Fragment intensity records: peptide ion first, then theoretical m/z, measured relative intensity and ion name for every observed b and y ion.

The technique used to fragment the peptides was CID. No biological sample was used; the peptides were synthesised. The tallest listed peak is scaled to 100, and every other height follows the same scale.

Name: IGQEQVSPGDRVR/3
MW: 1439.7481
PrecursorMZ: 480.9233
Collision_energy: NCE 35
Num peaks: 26
171.113 5 b2
175.119 1 y1
215.648 3 y3++
274.187 1 y2
299.171 8 b3
301.672 1 y5++
350.198 12 y6++
393.714 55 y7++
428.214 7 b4
430.288 3 y3
443.249 49 y8++
507.278 34 y9++
545.315 1 y4
556.273 4 b5
571.799 100 y10++
584.291 1 b11++
602.337 1 y5
633.826 1 b12++
635.829 41 y11++
699.390 1 y6
742.373 1 b7
786.422 1 y7
839.426 1 b8
1011.474 1 b10
1013.549 1 y9
1167.575 1 b11

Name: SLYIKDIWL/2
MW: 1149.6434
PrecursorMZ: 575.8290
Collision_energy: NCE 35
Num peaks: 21
201.123 22 b2
303.186 1 b5++
318.181 31 y2
337.697 1 y5++
364.187 26 b3
394.239 1 y6++
417.242 1 b7++
431.265 2 y3
475.771 43 y7++
477.271 17 b4
510.282 59 b8++
532.313 2 y8++
546.292 4 y4
605.366 3 b5
674.387 31 y5
720.393 2 b6
787.471 39 y6
833.477 62 b7
950.535 100 y7
1019.556 57 b8
1063.619 1 y8

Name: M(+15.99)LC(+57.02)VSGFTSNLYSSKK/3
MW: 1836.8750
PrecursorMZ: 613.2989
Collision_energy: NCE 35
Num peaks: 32
225.140 1 y4++
261.127 5 b2
275.208 1 y2
362.240 1 y3
363.213 1 y6++
420.235 1 y7++
421.157 6 b3
449.272 3 y4
463.751 1 y8++
514.275 4 y9++
520.226 3 b4
587.809 4 y10++
607.258 7 b5
612.335 1 y5
616.320 2 y11++
659.836 23 y12++
664.279 1 b6
709.370 25 y13++
725.419 3 y6
789.385 100 y14++
811.348 3 b7
839.462 2 y7
845.927 12 y15++
846.392 12 b15++
912.395 1 b8
926.494 2 y8
999.427 1 b9
1027.542 1 y9
1113.470 1 b10
1226.554 1 b11
1231.632 1 y11
1318.664 1 y12

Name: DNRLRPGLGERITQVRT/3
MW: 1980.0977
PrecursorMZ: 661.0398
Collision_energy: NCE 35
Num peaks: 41
188.121 1 y3++
230.077 3 b2
250.135 1 b4++
252.150 1 y4++
276.167 3 y2
328.185 8 b5++
359.216 3 y6++
375.235 6 y3
386.178 11 b3
405.222 4 b7++
437.267 63 y7++
490.275 11 b9++
499.262 12 b4
501.788 6 y8++
503.294 8 y4
530.299 21 y9++
554.797 26 b10++
586.841 23 y10++
604.341 100 y5
655.363 1 b5
663.878 37 y12++
689.389 4 b12++
717.425 41 y6
741.929 13 y13++
752.416 8 b6
798.471 31 y14++
809.438 11 b7
853.476 14 b15++
873.526 12 y7
876.521 6 y15++
922.522 7 b8
931.527 17 b16++
933.543 2 y16++
979.543 12 b9
1002.569 3 y8
1059.591 5 y9
1108.586 10 b10
1172.675 1 y10
1229.696 1 y11
1264.687 1 b11
1326.749 1 y12

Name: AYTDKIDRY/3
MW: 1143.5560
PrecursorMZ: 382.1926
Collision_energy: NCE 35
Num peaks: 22
169.595 1 y2++
182.081 1 y1
227.108 1 y3++
235.108 10 b2
283.650 2 y4++
290.142 1 b5++
336.155 2 b3
338.182 2 y2
346.684 3 b6++
347.698 2 y5++
404.198 1 b7++
405.211 3 y6++
451.182 1 b4
453.209 3 y3
455.735 100 y7++
482.248 2 b8++
537.267 9 y8++
566.293 1 y4
579.277 1 b5
692.361 1 b6
694.388 1 y5
809.415 1 y6